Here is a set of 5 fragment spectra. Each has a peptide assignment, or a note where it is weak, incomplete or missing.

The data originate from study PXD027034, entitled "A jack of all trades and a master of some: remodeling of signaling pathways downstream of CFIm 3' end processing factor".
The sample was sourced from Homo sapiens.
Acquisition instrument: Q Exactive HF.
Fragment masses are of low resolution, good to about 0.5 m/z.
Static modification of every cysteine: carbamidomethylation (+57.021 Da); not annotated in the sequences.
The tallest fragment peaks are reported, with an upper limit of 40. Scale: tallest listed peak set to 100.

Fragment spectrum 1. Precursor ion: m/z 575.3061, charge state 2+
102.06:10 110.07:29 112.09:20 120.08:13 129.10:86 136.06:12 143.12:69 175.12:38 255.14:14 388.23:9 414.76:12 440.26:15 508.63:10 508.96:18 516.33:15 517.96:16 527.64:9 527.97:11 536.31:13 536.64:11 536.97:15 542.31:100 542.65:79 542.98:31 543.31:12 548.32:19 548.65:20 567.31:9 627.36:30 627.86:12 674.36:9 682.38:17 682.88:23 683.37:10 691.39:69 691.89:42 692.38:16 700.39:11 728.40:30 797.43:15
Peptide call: unknown

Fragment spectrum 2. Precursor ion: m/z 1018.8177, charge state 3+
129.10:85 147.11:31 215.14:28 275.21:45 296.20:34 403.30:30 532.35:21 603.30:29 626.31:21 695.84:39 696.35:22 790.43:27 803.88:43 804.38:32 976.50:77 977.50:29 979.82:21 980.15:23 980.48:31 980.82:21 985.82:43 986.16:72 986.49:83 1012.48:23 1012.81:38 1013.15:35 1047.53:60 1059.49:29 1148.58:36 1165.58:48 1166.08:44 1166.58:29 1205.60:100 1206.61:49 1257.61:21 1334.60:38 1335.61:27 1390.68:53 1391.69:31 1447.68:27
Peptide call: no peptide assigned

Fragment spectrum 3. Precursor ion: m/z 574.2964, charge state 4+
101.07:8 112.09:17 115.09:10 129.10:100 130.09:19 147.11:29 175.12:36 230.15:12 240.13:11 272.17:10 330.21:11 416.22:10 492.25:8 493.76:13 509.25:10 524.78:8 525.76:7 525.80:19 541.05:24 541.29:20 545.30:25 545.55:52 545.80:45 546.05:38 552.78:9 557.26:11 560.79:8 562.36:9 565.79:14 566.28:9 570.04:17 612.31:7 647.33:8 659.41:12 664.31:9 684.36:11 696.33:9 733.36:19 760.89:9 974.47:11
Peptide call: unknown

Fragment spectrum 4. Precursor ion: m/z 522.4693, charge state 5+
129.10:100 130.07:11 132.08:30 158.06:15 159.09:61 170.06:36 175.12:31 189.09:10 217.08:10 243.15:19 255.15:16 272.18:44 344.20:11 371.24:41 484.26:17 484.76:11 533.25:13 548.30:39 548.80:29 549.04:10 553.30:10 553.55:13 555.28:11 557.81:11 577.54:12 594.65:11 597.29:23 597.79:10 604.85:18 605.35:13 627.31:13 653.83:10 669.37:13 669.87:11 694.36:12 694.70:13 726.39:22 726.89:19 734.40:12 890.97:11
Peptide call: unidentified

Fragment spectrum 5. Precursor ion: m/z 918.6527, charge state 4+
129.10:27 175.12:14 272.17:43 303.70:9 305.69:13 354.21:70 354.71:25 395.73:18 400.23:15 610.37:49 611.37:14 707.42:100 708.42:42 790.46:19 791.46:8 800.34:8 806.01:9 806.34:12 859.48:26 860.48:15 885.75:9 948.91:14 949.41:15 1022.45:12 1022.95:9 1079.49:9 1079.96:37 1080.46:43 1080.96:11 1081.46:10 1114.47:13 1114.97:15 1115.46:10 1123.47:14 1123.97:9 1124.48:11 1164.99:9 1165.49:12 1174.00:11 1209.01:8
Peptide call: no peptide assigned